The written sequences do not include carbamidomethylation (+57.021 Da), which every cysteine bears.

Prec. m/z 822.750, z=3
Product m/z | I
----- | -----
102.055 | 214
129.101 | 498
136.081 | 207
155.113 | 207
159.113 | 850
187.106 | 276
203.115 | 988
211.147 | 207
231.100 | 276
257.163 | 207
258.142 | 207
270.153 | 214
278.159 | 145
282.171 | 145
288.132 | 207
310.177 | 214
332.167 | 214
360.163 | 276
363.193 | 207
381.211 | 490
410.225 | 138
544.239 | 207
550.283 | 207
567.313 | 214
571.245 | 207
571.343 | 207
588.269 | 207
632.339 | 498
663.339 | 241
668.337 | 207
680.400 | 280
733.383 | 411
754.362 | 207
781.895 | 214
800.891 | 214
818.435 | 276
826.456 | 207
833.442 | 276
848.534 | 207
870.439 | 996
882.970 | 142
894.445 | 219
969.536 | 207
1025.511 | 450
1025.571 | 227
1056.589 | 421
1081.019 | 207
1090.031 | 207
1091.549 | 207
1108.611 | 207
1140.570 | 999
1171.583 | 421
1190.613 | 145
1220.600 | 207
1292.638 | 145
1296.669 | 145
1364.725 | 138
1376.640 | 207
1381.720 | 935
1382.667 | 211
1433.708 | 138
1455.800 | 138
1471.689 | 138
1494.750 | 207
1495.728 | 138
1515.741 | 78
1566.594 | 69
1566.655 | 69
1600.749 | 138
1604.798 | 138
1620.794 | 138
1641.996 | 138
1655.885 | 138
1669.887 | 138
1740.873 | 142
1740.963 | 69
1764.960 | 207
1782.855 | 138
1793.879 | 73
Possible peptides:
* SVTEGDIELSNEERNLLSVAYK (high)
Chemical formula: C105H172N28O40; Calculated monoisotopic mass: 2465.2286 Da; Explained intensity: 28%; Bonds covered: 9 of 21; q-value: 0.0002; Observed mass: 2465.228 Da; Order not shown by the fragments: S1-V2, G5-I7, L9-L16, S18-V19, Y21-K22
Peak assignments: 102.055 imm. E; 129.101 y1-H2O+; 159.113 a2+; 187.106 b2+; 258.142 internal SVA; 310.177 y2+; 381.211 y3+; 550.283 y5-NH3+; 567.313 y5+; 571.245 b6-H2O+; 680.400 y6+; 818.435 y14++; 882.970 y15++; 1025.511 y18++; 1090.031 y19++; 1140.570 y20++

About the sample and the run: Organism of origin: Cyprinus carpio. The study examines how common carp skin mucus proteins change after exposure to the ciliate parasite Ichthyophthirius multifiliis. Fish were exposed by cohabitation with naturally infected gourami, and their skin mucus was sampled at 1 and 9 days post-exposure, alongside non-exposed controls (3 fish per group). Mucus solubilized in urea/thiourea/CHAPS lysis buffer, sonicated; 1D SDS-PAGE, silver staining, in-gel trypsin digestion; nano-LC on a 25 cm PepMap C18 column, TripleTOF 5600+ with IDA library runs and SWATH quantification. The peptides come from proteins digested with trypsin. The instrument used was TripleTOF 5600.